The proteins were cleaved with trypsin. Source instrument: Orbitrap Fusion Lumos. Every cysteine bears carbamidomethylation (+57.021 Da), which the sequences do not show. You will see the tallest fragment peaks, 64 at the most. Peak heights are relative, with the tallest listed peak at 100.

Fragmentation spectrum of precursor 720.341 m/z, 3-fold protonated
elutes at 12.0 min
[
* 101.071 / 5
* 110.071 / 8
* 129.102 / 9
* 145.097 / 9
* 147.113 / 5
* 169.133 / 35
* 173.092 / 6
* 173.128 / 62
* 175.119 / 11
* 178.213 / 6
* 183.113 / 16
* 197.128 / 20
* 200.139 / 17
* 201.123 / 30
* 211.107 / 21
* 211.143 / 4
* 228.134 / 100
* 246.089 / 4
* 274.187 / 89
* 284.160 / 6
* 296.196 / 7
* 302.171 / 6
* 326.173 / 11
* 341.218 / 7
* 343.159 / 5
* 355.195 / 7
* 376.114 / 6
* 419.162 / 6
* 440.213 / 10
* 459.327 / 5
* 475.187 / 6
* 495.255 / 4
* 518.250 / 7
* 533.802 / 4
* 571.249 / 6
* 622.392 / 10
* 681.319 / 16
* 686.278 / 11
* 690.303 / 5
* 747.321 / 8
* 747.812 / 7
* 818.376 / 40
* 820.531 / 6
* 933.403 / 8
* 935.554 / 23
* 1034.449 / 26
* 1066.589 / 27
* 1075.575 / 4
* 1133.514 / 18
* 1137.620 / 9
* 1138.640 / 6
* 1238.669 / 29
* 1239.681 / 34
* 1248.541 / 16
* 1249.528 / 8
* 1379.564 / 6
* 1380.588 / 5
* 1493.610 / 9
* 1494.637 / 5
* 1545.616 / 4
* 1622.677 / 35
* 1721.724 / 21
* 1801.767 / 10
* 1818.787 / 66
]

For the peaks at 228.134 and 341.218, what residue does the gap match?
The spacing comes out at 113.084. That corresponds to leucine or isoleucine (L/I), residue mass 113.084.

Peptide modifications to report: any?
No, nothing to report.

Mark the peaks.
ion	m/z
Imm-H	110.071
PV-CO internal	169.133
VT-CO internal	173.128
y1+	175.119
VT-H2O internal	183.113
PV internal	197.128
a2+	200.139
VT internal	201.123
b2-NH3+	211.107
LP internal	211.143
b2+	228.134
NM internal	246.089
y2+	274.187
PVE internal	326.173
b3+	341.218
VEN internal	343.159
PVEN internal	440.213
y4+	518.250
PVENM internal	571.249
y5+	681.319
PVENMD internal	686.278
y11++	690.303
y12++	747.321
y6+	818.376
y7+	933.403
y8+	1034.449
y9+	1133.514
y10+	1248.541
y11+	1379.564
y12+	1493.610
y13+	1622.677
y14+	1721.724
y15-NH3+	1801.767
y15+	1818.787

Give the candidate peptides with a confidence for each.
- LNLPVENMDVTDHYEDVR, 99%

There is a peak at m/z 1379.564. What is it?
The peak at m/z 1379.564 is y11+: the last 11 residues (MDVTDHYEDVR), charge 1+.

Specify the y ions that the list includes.
y1, y2, y4, y5, y6, y7, y8, y9, y10, y11, y12, y13, y14 and y15.

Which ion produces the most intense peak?
At m/z 228.134 the ion is b2+, which denotes the first 2 residues (LN), charge 1+.

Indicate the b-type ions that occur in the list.
b2 and b3.